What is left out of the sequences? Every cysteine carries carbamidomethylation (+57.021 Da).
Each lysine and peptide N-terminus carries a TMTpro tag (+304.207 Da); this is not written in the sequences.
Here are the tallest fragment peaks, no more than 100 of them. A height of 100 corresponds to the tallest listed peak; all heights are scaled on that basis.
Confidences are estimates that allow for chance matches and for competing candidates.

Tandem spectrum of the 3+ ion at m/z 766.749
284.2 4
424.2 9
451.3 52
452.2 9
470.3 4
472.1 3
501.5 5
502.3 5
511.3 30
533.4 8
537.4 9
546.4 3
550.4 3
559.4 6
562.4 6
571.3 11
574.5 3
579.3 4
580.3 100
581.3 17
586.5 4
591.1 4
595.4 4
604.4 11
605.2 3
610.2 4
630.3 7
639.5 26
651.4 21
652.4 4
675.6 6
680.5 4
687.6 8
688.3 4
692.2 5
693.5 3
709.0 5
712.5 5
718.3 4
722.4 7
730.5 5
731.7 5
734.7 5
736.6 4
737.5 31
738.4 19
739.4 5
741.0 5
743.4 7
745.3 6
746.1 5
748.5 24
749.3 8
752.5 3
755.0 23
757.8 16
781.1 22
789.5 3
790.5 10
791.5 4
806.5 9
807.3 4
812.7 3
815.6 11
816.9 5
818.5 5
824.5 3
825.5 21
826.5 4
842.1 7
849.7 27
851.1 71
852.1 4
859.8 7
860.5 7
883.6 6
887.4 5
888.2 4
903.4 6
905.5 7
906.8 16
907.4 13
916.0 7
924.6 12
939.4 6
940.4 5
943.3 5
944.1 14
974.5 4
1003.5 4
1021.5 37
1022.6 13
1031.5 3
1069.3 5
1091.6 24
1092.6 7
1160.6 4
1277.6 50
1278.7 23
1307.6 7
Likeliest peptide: VEPSTSWWPVSSAEK
Match probability: 0.99
Mods: only the fixed ones
Monoisotopic mass: 2297.2189 Da
Explained intensity: 61%
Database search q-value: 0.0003
Protein match: Integrin alpha-7 (Itga7, Q63258)
Organism: Rattus norvegicus
Residues the ladder does not order: V1-E2, S4-T5, P9-V10
Identified fragments: 451.3 -> y1, 452.2 -> y1 M+1, 511.3 -> y7 2+, 533.4 -> b2, 537.4 -> b7-H2O 2+, 562.4 -> y2-H2O, 580.3 -> y2, 581.3 -> y2 M+1, 604.4 -> y8 2+, 630.3 -> b3, 639.5 -> b8 2+, 651.4 -> y3, 652.4 -> y3 M+1, 737.5 -> b10 2+, 738.4 -> y4, 739.4 -> y4 M+1, 741.0 -> y10 2+, 781.1 -> b11 2+, 815.6 -> b12-H2O 2+, 818.5 -> b5, 825.5 -> y5, 826.5 -> y5 M+1, 851.1 -> b13-H2O 2+, 883.6 -> y13 2+, 905.5 -> b6, 907.4 -> y6-NH3, 924.6 -> b14 2+ or y6, 1021.5 -> y7, 1022.6 -> y7 M+1, 1091.6 -> b7, 1092.6 -> b7 M+1, 1277.6 -> b8, 1278.7 -> b8 M+1

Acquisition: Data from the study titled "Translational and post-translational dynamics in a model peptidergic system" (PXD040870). Source organism: Rattus norvegicus. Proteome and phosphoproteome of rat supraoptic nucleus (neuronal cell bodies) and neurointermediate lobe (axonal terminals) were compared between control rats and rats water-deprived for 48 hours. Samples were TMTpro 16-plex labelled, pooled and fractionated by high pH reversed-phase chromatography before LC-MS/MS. The sample: strain: Sprague Dawley; material: supraoptic nucleus (neuronal cell bodies); group: treatments mixed within TMT plex: control and 48 h water deprivation; fraction: 12. Proteins were subjected to digestion with trypsin. Fragment spectra were generated by CID and measured on Orbitrap Fusion Lumos. Low-resolution MS/MS; allow 0.5 m/z on fragment masses.